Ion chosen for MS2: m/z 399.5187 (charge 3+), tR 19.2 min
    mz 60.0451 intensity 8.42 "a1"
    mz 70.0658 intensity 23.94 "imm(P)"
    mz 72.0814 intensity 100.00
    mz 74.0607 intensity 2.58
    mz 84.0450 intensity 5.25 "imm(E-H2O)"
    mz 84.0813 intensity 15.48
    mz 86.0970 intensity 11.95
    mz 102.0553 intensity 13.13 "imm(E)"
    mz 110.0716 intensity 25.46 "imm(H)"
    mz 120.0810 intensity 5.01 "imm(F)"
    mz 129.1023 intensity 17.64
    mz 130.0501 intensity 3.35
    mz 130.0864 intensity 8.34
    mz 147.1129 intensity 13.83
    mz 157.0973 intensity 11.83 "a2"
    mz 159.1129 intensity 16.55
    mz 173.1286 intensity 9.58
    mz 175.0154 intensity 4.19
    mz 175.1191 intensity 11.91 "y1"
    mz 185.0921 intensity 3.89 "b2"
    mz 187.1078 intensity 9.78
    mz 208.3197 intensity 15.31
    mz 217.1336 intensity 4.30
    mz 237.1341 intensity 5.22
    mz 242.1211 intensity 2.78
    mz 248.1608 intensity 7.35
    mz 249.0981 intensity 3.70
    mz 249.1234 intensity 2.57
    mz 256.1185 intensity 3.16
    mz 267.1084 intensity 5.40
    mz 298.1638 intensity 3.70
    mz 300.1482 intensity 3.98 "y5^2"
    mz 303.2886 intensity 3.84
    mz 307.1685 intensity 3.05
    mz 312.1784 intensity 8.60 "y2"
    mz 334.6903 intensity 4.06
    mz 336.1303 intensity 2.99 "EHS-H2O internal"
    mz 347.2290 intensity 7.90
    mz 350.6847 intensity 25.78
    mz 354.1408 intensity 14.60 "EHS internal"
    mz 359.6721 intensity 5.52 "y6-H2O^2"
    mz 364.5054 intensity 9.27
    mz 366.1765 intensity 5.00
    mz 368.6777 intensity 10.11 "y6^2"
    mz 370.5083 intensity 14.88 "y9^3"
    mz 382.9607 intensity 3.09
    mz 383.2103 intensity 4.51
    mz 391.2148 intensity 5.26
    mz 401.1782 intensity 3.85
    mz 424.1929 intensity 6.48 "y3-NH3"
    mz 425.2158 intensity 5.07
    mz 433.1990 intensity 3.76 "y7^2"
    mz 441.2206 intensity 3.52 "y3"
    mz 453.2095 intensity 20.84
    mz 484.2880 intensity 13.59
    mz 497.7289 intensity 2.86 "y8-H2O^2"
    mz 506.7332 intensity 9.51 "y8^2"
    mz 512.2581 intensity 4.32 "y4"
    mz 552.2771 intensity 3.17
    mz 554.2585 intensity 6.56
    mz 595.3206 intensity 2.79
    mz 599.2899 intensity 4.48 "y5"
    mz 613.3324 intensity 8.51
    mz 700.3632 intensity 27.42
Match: SPFEHSAEHR (confidence 99%)
PTMs: none | Bond coverage: 9 of 9 | Protein: Chromodomain-helicase-DNA-binding protein 1 (Chd1, P40201) | Protein positions: 1690-1699 | Organism: Mus musculus | Neutral mass: 1195.534 Da

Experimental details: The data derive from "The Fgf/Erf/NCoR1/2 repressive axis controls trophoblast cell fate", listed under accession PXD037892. Sample from Mus musculus. Sample details: strain: TSGFP trophoblast stem cell line; material: trophoblast stem cells; genotype: Tbl1x-3xFlag overexpression; treatment: PD0325901; dose: 3 µM; extract: anti-FLAG co-immunoprecipitation of nuclear extract, on-bead digest; method: Q Exactive HF. Proteins were cut into peptides with trypsin. Precursor fragmentation: HCD.